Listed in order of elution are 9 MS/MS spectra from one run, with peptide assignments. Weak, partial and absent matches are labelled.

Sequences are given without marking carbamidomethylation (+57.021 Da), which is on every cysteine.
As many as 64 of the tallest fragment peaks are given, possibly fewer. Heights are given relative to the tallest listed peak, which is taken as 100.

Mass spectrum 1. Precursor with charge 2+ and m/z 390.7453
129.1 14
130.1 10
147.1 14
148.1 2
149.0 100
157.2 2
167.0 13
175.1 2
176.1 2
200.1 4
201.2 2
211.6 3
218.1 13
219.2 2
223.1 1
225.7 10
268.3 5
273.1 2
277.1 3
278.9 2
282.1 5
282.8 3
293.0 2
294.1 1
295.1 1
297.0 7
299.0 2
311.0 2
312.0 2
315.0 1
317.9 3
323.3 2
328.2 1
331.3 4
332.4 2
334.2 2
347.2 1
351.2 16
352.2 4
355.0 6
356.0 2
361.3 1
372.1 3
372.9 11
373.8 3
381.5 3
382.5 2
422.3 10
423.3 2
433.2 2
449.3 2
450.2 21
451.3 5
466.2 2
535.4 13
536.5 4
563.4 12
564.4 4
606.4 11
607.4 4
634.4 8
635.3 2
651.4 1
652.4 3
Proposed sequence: RGHVLAK - 98%
Peak labels: 129.1 a1 | 147.1 y1 | 200.1 y2-H2O | 218.1 y2 | 225.7 b4(2+) | 331.3 y3 | 351.2 b3 | 352.2 b3 iso1 | 422.3 a4 | 450.2 b4 | 451.3 b4 iso1 | 535.4 a5 | 563.4 b5 | 564.4 b5 iso1 | 606.4 a6 or y6-H2O | 634.4 b6 | 635.3 b6 iso1

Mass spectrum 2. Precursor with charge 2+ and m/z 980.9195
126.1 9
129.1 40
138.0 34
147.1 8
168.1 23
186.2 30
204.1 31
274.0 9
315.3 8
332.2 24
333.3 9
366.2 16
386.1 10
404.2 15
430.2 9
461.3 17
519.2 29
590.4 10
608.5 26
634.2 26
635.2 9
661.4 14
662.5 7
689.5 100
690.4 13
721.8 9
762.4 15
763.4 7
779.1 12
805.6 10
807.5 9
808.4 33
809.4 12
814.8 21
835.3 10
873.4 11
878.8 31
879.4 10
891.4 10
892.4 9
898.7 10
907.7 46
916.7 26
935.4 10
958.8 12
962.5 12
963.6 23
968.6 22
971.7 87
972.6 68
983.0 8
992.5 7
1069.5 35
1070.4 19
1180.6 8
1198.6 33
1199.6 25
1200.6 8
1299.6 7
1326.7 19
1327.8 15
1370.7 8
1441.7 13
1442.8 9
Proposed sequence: SSLDSNSSEMAIMM(ox)GADAK - 60%; alternatively SSLDSNSSEM(ox)AIMMGADAK - 25%
Localization is not certain.
Peak labels, taking the likeliest candidate: 129.1 y1-H2O | 315.3 y3-H2O | 404.2 y4 | 461.3 y5 | 590.4 y6-H2O | 608.5 y6 | 907.7 b9 | 971.7 parent-H2O(2+)

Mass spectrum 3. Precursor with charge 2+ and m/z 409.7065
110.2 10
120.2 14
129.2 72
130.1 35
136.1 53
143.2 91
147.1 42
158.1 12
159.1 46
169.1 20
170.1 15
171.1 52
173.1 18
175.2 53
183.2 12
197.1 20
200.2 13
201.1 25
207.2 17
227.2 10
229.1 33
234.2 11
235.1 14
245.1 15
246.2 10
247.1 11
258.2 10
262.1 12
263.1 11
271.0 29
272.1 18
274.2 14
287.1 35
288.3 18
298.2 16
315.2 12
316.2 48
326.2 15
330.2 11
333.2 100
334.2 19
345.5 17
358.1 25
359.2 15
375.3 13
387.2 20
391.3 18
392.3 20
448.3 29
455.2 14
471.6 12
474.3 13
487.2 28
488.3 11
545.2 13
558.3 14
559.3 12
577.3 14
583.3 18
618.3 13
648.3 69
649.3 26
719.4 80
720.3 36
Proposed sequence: unidentified

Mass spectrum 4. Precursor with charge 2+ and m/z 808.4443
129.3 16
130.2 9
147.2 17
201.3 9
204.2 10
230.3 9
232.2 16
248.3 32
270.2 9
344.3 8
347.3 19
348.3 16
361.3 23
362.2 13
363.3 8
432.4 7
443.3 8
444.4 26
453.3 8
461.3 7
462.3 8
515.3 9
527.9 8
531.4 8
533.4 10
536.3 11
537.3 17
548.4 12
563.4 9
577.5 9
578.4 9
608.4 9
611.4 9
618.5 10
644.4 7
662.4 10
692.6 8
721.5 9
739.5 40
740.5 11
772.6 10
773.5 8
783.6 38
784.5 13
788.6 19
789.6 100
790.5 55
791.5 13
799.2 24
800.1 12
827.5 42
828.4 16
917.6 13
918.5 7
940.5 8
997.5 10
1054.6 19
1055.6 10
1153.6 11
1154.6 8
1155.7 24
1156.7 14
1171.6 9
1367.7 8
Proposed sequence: RLGADWKLLTDAEK - 99%
Peak labels: 129.3 a1 or y1-H2O | 147.2 y1 | 270.2 b2 | 347.3 y3 | 444.4 y4-H2O | 462.3 y4 | 563.4 y5 | 789.6 y7 | 790.5 y7 iso1 | 827.5 b7 | 828.4 b7 iso1 | 917.6 y8 | 918.5 y8 iso1 | 940.5 b8

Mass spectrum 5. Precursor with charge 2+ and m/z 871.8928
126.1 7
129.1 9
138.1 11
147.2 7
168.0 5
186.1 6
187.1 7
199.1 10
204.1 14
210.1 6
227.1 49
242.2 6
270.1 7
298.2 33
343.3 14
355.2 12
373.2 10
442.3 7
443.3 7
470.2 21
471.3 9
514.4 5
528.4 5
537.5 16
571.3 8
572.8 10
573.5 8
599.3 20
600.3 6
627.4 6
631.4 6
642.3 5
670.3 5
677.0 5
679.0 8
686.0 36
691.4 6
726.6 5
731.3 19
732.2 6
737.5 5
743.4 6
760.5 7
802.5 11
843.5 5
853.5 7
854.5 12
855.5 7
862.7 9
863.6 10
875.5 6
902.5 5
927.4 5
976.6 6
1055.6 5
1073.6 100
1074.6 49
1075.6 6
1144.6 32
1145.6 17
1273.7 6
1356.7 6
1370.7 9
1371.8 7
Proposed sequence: QNEAAVGNCAEHMRR - 80%
Peak labels: 355.2 b3-NH3 | 443.3 b4 | 514.4 b5 | 537.5 y8(2+) | 599.3 y4 | 600.3 y4 iso1 | 670.3 b7 | 862.7 parent-H2O(2+) | 927.4 b9-NH3 | 1055.6 y8-H2O | 1073.6 y8 | 1074.6 y8 iso1 | 1144.6 b11 | 1145.6 b11 iso1

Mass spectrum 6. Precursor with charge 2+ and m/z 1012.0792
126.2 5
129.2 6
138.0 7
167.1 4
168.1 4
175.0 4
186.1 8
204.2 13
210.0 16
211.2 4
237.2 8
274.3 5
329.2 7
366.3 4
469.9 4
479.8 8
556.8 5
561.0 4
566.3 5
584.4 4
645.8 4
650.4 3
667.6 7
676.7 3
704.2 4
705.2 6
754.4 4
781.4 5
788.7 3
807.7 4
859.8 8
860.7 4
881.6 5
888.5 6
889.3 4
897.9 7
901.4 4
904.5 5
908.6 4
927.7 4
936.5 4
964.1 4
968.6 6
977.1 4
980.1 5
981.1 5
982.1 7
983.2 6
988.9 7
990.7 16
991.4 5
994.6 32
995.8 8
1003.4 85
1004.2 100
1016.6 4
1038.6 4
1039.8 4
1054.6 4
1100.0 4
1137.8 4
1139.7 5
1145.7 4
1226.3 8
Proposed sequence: QTGPISATLVMTRPIKGPR - 90%
Peak labels: 329.2 y3 | 366.3 b4-H2O | 566.3 b6-H2O | 584.4 b6 | 650.4 y6-NH3 | 667.6 y6 | 968.6 b10 | 1003.4 parent-H2O(2+) | 1038.6 y9-NH3 | 1137.8 y10-NH3

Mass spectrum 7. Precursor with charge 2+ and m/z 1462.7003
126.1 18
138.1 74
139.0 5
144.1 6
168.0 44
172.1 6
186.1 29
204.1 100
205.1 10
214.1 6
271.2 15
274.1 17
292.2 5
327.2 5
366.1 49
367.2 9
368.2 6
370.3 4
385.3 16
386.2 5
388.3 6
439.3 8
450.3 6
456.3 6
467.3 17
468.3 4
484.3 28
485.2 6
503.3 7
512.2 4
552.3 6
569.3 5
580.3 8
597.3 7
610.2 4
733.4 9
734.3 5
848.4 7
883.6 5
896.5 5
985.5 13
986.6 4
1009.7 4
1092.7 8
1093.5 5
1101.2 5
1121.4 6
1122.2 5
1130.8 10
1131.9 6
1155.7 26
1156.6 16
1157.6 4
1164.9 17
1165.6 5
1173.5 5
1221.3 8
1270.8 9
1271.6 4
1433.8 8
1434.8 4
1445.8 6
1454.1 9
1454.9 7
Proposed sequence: NGVNVISGPIFDYDYDGLHDTEDKIK - 99%
Peak labels: 144.1 a2 | 172.1 b2 | 271.2 b3 | 370.3 y3-H2O | 385.3 b4 | 386.2 b4 iso1 | 388.3 y3 | 456.3 a5 | 467.3 b5-NH3 | 468.3 b5-NH3 iso1 | 484.3 b5 | 485.2 b5 iso1 | 503.3 y4 | 580.3 b6-NH3 | 597.3 b6 | 733.4 y6 | 734.3 y6 iso1 | 848.4 y7 | 985.5 y8 | 986.6 y8 iso1 | 1092.7 y18(2+) | 1155.7 y10 | 1156.6 y10 iso1 | 1164.9 y20(2+) | 1221.3 y21(2+) | 1270.8 y11 or y22(2+) | 1433.8 y12 | 1434.8 y12 iso1 | 1454.1 parent-H2O(2+)

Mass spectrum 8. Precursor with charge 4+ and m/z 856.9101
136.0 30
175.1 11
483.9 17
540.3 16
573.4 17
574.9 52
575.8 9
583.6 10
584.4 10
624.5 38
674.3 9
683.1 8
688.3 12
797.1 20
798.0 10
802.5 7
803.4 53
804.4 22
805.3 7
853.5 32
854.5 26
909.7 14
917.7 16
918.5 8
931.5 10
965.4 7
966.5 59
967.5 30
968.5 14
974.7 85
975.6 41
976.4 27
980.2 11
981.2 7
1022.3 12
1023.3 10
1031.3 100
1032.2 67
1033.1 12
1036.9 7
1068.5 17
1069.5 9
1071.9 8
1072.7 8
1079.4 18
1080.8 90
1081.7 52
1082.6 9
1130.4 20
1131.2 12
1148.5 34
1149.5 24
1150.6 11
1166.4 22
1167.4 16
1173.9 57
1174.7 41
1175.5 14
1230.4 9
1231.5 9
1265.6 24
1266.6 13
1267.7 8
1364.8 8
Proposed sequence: GTVDPPSSAGPLETSSGPPVLGGNSNSNSSGGAGTVGR - 45%
Peak labels: 175.1 y1 | 483.9 b11(2+) | 674.3 y8 | 683.1 y15(2+) | 917.7 b20(2+) | 966.5 b11 | 967.5 b11 iso1 | 1031.3 b23(2+) | 1079.4 b12 | 1173.9 y26(2+) | 1230.4 y27(2+) | 1364.8 y15

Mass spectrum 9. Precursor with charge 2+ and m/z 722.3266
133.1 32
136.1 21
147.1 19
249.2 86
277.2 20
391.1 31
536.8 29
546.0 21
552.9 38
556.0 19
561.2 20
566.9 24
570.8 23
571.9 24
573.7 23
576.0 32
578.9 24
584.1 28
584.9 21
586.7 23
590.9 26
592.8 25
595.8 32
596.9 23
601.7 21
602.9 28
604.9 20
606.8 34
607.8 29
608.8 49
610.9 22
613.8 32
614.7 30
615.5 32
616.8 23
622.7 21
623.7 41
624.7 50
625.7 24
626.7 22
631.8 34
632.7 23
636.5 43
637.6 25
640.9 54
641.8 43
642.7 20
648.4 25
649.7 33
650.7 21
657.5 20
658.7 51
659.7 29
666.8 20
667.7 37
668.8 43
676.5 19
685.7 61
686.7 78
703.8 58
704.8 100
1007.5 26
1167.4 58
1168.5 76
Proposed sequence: not identified

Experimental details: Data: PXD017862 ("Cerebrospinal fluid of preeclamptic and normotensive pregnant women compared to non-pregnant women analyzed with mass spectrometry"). Sample from Homo sapiens. The sample: material: cerebrospinal fluid; clinical group: preeclampsia. Digestion enzyme: trypsin. Tandem mass spectra were obtained on Orbitrap Fusion Lumos. Fragments were measured at unit resolution, so match them within 0.5 m/z.